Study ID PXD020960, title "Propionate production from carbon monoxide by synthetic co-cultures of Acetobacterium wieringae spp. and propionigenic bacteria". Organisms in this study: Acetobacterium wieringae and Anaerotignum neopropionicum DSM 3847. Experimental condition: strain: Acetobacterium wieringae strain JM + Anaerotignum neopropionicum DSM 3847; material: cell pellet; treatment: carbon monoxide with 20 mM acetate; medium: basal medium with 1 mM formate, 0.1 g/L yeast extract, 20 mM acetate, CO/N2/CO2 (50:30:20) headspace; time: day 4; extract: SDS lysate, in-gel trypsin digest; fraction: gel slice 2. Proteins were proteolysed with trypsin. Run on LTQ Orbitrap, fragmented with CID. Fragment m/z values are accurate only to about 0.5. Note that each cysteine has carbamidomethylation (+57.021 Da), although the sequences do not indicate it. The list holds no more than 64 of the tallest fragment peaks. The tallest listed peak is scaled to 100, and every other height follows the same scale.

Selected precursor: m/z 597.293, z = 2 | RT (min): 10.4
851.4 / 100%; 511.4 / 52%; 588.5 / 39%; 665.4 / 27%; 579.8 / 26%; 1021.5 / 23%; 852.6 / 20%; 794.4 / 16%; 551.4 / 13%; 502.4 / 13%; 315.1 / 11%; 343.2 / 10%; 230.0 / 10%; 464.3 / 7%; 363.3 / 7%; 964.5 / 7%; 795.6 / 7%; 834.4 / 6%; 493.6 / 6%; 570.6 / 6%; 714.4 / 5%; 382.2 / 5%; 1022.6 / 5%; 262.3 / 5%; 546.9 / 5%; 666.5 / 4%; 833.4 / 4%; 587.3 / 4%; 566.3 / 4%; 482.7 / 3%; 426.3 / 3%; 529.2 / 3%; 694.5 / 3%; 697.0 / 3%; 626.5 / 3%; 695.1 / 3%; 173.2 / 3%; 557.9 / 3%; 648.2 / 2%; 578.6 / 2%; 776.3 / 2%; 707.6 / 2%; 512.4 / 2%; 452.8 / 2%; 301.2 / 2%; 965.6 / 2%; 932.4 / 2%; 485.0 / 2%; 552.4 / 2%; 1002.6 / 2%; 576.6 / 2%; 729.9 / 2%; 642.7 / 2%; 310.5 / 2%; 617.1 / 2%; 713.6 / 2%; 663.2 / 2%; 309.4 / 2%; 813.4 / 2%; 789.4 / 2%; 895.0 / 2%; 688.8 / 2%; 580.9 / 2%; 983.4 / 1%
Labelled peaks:
262.3 → y(2)
363.3 → y(3)
464.3 → y(4)
551.4 → y(5)
665.4 → y(6)
794.4 → y(7)
851.4 → y(8)
426.3 → y(8)++
964.5 → y(9)
1021.5 → y(10)
511.4 → y(10)++
546.9 → y(11)++
173.2 → b(2)
230.0 → b(3)
343.2 → b(4)
529.2 → b(6)
932.4 → b(10)
776.3 → y(7)-H2O
833.4 → y(8)-H2O
834.4 → y(8)-NH3
502.4 → y(10)-H2O++
382.2 → b(5)-H2O
813.4 → b(9)-H2O
315.1 → a(4)
588.5 → p-H2O++
552.4 → y(5) 13C
666.5 → y(6) 13C
795.6 → y(7) 13C
852.6 → y(8) 13C
965.6 → y(9) 13C
1022.6 → y(10) 13C
Best candidate: TAGLGENSTTSR (prob. 0.99)
Modified residues: none; Measured neutral mass: 1192.571 Da; Specificity: one end was not made by the enzyme; Order taken from the database: S11-R12